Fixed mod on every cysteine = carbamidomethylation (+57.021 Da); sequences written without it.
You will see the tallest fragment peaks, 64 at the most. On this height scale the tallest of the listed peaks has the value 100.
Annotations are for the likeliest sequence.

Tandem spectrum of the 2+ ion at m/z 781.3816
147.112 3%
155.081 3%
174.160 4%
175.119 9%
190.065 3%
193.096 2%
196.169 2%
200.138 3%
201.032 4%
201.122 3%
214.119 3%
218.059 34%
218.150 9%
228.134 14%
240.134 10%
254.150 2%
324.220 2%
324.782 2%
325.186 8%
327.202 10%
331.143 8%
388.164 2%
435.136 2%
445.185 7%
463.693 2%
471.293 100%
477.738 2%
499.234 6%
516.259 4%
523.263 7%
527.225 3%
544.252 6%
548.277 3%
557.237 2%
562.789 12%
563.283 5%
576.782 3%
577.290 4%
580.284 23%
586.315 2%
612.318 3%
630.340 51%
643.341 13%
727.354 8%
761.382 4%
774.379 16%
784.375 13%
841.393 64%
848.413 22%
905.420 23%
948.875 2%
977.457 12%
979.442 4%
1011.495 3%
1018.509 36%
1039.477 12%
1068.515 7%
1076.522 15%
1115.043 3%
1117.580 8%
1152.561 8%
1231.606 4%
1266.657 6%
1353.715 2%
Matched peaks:
  147.112 y1 +K
  218.150 y2 +A
  471.293 y5 +PGV
  586.315 y6 +D
  643.341 y7 +G
  774.379 y8 +M
  905.420 y9 +M
  1018.509 y10 +L
  1117.580 y11 +V
  1231.606 y12 +N
  218.059 b2 +GC
  331.143 b3 +I
  445.185 b4 +N
  544.252 b5 +V
  200.138 y2-H2O
  201.122 y2-NH3
  527.225 b5-NH3
  190.065 a2
  516.259 a5
  155.081 int PG
  214.119 int NV
  228.134 int IN
  254.150 int PGV
  325.186 int PGVA
  327.202 int INV
  388.164 int CIN
  435.136 int MMGD
Proposed sequence: GCINVLMMGDPGVAK - confident
Mods: only the fixed ones
Share of listed intensity explained: 49%
Bond coverage: 11 of 14
Stretches of unproven order: G1-C2, P11-V13

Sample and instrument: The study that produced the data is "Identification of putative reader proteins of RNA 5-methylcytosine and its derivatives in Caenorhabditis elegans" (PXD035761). Sample: Caenorhabditis elegans. Sample details: material: whole worm lysate, RNA bait pulldown; time: gravid adult; medium: NGM plates with E. coli HB101. The proteins were cleaved with trypsin. MS used: Q Exactive. The software merged each recognised isotope cluster into one peak at charge 1.